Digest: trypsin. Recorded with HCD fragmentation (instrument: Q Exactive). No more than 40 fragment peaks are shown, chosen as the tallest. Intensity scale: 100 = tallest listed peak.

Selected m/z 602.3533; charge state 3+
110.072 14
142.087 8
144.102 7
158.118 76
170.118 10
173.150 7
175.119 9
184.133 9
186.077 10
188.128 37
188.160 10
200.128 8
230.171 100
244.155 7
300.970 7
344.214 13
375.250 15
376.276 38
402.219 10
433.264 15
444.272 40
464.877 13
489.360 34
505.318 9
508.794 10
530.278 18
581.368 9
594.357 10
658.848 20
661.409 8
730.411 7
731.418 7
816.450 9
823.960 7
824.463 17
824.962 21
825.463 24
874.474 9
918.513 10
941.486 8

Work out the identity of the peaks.
376.276 → y1 +K(+229.16)
489.360 → y2 +L
661.409 → y4 +GD
918.513 → y6 +EQ
731.418 → y9^2 +AK(+229.16)D
344.214 → b1 +(+229.16)-N
444.272 → b4^2 +AK(+229.16)D
508.794 → b5^2 +E
658.848 → b8^2 +QGD
230.171 → cleaved tag

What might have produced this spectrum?
(+229.16)-NAK(+229.16)DEQGDLK(+229.16), 99%

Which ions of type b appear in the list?
b1, b4, b5 and b8.

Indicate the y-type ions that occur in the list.
y1, y2, y4, y6 and y9.

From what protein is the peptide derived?
Zinc finger MYM-type protein 4 (Zmym4, A2A791), residues 1223 to 1232.